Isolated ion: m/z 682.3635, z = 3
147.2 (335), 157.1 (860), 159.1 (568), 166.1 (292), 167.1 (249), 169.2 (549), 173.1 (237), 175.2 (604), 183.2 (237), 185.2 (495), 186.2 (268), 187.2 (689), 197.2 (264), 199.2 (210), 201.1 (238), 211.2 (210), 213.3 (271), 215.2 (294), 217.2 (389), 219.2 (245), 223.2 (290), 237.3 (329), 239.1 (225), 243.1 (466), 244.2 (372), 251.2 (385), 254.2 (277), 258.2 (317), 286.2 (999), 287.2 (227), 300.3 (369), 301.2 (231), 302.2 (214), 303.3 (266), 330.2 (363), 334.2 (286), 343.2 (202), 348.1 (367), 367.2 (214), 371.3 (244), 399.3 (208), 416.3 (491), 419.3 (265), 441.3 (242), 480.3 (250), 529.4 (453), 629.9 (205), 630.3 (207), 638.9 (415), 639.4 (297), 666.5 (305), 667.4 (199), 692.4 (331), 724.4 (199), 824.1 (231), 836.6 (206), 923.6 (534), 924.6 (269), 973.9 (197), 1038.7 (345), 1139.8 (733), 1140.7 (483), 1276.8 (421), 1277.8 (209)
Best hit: VGELSSPVHTDSGIHIIQR (0.99)
PTMs: none
Molecular formula: C88H145N27O29
Backbone bonds with an ion: 14 of 18
From protein: Peptidyl-prolyl cis-trans isomerase (LOC551817, A0A7M7TFX4)
Protein's organism: Apis mellifera
Neutral mass: 2044.069 Da
Fragment annotation:
m/z 286.2: b3
m/z 157.1: b2
m/z 1139.8: y10
m/z 175.2: y1
m/z 923.6: y8
m/z 416.3: y3
m/z 1140.7: y10 isotope
m/z 529.4: y4
m/z 1276.8: y11
m/z 638.9: y11 2+
m/z 1038.7: y9
m/z 258.2: a3
m/z 666.5: y5
m/z 924.6: y8 isotope
m/z 303.3: y2
m/z 371.3: a4
m/z 824.1: y15 2+
m/z 1277.8: y11 isotope
m/z 399.3: b4
m/z 836.6: y7
m/z 629.9: y11-H2O 2+
m/z 973.9: y18 2+

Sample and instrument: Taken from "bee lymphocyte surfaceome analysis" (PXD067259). The sample derives from Apis mellifera. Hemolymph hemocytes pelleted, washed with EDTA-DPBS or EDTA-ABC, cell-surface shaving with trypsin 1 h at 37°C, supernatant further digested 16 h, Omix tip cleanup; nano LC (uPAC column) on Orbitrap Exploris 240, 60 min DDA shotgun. Digestion: trypsin. MS2 spectra: HCD, acquired on Orbitrap Exploris 240. Fragment tolerance: 0.5 m/z.